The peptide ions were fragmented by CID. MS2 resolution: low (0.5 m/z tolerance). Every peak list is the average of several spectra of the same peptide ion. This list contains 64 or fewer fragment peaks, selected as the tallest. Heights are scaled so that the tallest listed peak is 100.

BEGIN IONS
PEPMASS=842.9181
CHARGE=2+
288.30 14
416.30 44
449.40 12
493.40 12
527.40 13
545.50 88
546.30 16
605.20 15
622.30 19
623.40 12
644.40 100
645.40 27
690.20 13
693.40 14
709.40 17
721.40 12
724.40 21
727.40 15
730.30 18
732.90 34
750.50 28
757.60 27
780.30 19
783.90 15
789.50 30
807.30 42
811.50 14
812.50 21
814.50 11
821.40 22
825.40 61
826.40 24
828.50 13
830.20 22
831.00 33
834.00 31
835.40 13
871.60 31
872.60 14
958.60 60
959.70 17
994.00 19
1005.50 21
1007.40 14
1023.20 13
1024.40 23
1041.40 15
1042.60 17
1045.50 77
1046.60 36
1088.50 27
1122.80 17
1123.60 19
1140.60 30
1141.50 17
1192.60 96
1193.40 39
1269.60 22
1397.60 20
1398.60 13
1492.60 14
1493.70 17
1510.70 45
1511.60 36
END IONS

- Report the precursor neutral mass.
  The neutral mass is 1683.822 Da, from (m/z − 1.00728) × 2.

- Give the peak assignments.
  288.30 y2
416.30 y3
493.40 b5
527.40 y4-18
545.50 y4
622.30 b6-18
644.40 y5
645.40 y5+i
709.40 b7-18
727.40 b7
732.90 y13^2
757.60 y6
814.50 b8 or y14^2
834.00 prec-18^2
871.60 y7
872.60 y7+i
958.60 y8
959.70 y8+i
1024.40 b10-17
1041.40 b10
1045.50 y9
1046.60 y9+i
1123.60 b11-17
1140.60 b11
1141.50 b11+i
1192.60 y10
1193.40 y10+i
1269.60 b12
1397.60 b13
1398.60 b13+i
1493.70 b14-17
1510.70 b14
1511.60 b14+i

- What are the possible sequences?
  GYSGQFSSNIVEQIR (confidence 99%)

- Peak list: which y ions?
  y2, y3, y4, y5, y6, y7, y8, y9, y10 and y13.

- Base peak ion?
  Assignment for m/z 644.40: y5, i.e. the last 5 residues (VEQIR), charge 1+.

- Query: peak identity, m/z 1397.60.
  The ion at m/z 1397.60 is b13, corresponding to the first 13 residues (GYSGQFSSNIVEQ), charge 1+.

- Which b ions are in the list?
  b5, b7, b10, b11, b12, b13 and b14.